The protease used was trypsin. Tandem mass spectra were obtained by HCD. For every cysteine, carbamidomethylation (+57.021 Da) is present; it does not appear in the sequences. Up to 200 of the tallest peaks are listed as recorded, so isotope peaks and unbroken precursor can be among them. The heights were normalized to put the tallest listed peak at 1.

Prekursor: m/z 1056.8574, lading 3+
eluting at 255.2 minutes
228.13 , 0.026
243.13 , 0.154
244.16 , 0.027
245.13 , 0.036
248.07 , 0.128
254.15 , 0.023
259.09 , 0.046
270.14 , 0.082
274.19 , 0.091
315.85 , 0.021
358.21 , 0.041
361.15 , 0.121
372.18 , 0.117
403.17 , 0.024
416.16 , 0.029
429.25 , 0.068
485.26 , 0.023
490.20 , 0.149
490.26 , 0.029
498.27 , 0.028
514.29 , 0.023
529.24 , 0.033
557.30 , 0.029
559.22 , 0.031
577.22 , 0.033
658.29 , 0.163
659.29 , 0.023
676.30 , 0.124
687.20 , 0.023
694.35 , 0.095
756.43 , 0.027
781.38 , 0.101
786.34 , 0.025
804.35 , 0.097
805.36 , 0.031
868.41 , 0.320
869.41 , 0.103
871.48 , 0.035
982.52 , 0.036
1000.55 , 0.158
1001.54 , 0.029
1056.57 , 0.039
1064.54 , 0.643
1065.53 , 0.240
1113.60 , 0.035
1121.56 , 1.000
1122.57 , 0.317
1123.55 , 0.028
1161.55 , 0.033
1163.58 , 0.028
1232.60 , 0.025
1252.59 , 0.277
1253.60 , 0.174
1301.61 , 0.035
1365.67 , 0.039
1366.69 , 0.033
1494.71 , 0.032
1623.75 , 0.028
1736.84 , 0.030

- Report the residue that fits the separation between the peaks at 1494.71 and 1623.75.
  The interval measures 129.04 and matches glutamate (E), residue mass 129.04.

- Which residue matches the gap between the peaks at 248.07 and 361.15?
  The residue matching the gap of 113.08 is leucine or isoleucine (L/I), residue mass 113.08.

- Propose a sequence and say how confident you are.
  {"SCLESVQPFLASILEELMGPVSSGFSEVR": 0.99}

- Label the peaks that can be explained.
  y2 +VR (274.19), y4 +SE (490.26), y6 +GF (694.35), y7 +S (781.38), y8 +S (868.41), y10 +PV (1064.54), y11 +G (1121.56), y12 +M (1252.59), y13 +L (1365.67), y14 +E (1494.71), y15 +E (1623.75), y16 +L (1736.84), b2 +SC (248.07), b3 +L (361.15), b4 +E (490.20), b5 +S (577.22), b6 +V (676.30), b7 +Q (804.35), b10 +PFL (1161.55), b11 +A (1232.60), b5-H2O (559.22), b6-H2O (658.29), b7-H2O (786.34), b12-H2O (1301.61), int VQ (228.13), int LE (243.13), int PF (245.13), int GPV (254.15), int EE (259.09), int PFL (358.21), int LEE (372.18), int ILEE (485.26), b6-H2O iso1 (659.29), b7 iso1 (805.36), y8 iso1 (869.41), y10 iso1 (1065.53), y11 iso1 (1122.57), y12 iso1 (1253.60), y13 iso1 (1366.69)

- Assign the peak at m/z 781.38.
  Ion y7 is the peak at m/z 781.38: the last 7 residues (SGFSEVR), charge 1+.

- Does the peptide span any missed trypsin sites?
  Zero.

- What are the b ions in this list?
  b2, b3, b4, b5, b6, b7, b10 and b11.